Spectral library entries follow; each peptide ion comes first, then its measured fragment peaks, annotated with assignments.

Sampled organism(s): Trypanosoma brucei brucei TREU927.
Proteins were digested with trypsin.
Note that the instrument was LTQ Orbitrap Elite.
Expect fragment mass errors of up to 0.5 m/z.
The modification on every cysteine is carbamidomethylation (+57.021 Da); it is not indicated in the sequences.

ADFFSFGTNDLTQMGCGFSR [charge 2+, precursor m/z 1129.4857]
'466.33': 1587 y4
'550.24': 898 b5-H2O
'626.33': 1143 y5
'683.33': 10000 y6
'684.32': 2437 y6 M+1
'715.72': 781
'814.34': 9922 y7
'815.38': 2925 y7 M+1
'816.57': 815
'846.02': 1211 y15 2+
'881.36': 1133
'889.73': 1729 y16 2+
'925.48': 1157 y8-NH3
'942.49': 4370 y8
'943.61': 3496
'954.60': 825
'1012.26': 786
'1018.89': 820
'1027.90': 1509
'1036.87': 1870 y18 2+
'1043.54': 6626 y9
'1044.54': 3779 y9 M+1
'1045.52': 786
'1084.60': 981 b10-H2O
'1102.65': 889 b10
'1111.50': 1245
'1112.71': 3018
'1156.65': 2070 y10
'1157.60': 2148
'1181.56': 791
'1197.78': 1426
'1222.57': 811
'1271.63': 2065 y11
'1272.70': 1938 y11 M+1
'1280.66': 1016
'1298.64': 1196 b12-H2O
'1316.60': 1406 b12
'1385.68': 2432 y12
'1386.68': 2388 y12 M+1
'1387.77': 791
'1391.75': 874
'1408.66': 908
'1426.72': 1592 b13-H2O
'1427.73': 767
'1444.86': 801 b13
'1486.77': 2051 y13
'1487.74': 1270 y13 M+1
'1540.77': 913
'1543.82': 6733 y14
'1544.81': 4551 y14 M+1
'1545.71': 1270
'1557.82': 1323 b14-H2O
'1575.71': 2163 b14
'1576.69': 1978 b14 M+1
'1577.88': 850
'1690.79': 2148 y15
'1691.87': 1289 y15 M+1
'1692.83': 859
'1775.53': 796
'1777.89': 1436 y16
'1778.83': 1621 y16 M+1
'1779.74': 854
'1793.84': 933
'1996.77': 825 b18
Certainty: firm

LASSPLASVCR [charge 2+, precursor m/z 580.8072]
'185.09': 586 b2
'258.13': 232
'272.17': 185 b3
'288.25': 266
'323.12': 248
'335.19': 567 y2
'341.17': 802 b4-H2O
'357.19': 215
'359.21': 254 b4
'401.83': 1654 y7 2+
'413.19': 552
'414.29': 161
'434.31': 346 y3
'436.33': 160
'445.37': 371
'446.27': 1013
'447.25': 355
'468.24': 241
'471.00': 271
'474.02': 398
'479.90': 549
'482.81': 1536
'488.90': 767
'517.28': 263
'519.33': 214
'520.48': 174
'521.24': 1296 y4
'522.29': 269 y4 M+1
'524.18': 200
'531.38': 10000
'532.39': 390
'545.37': 637
'546.39': 241
'554.07': 353
'558.45': 603
'559.39': 273
'562.80': 1533
'563.47': 708
'569.35': 551 b6
'571.12': 256
'571.93': 5103 precursor-H2O 2+
'592.29': 667 y5
'604.48': 218
'605.53': 167
'616.24': 345
'640.40': 261 b7
'644.50': 762
'645.43': 255
'669.58': 238
'705.48': 300
'715.33': 420
'724.50': 185
'747.51': 390
'748.46': 218
'778.43': 477
'802.41': 2986 y7
'803.48': 851 y7 M+1
'804.43': 801
'805.59': 255
'889.51': 559 y8
'964.48': 930
'965.54': 468
'976.45': 1318 y9
'977.57': 464 y9 M+1
Certainty: firm

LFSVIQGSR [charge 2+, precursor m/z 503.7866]
'175.11': 385 y1
'185.17': 355
'213.09': 352
'233.09': 1698 a2
'234.14': 247
'260.16': 1183
'261.20': 1757 b2
'262.21': 363 y2
'273.17': 575
'304.19': 624
'319.13': 1519 y3
'330.35': 266
'348.18': 490 b3
'364.71': 637
'373.78': 239
'392.22': 406
'401.36': 200
'417.33': 323
'419.27': 250 a4
'420.27': 980
'422.95': 1036
'429.21': 1010 y4-H2O or b4-H2O
'430.26': 226
'431.89': 1151
'447.22': 1976 y4 or b4
'448.16': 276
'460.29': 335
'474.27': 4048
'475.22': 539
'486.05': 591
'486.92': 278
'488.26': 254
'489.41': 343
'494.87': 10000 precursor-H2O 2+
'495.63': 744
'515.41': 197
'516.31': 231
'533.23': 1716
'534.32': 439
'542.32': 373
'560.39': 2703 b5 or y5
'561.33': 630
'587.42': 1354
'588.50': 431
'600.62': 263
'623.34': 260
'645.08': 234
'646.13': 236
'647.31': 201
'659.52': 657
'660.49': 190
'680.38': 193
'685.33': 260
'688.46': 527 b6
'689.41': 266 b6 M+1
'703.46': 340
'734.48': 2051
'735.48': 643
'745.64': 268
'746.43': 5156 y7
'747.45': 1450 y7 M+1
'794.47': 463
'832.52': 251 b8
'893.55': 185 y8
Certainty: firm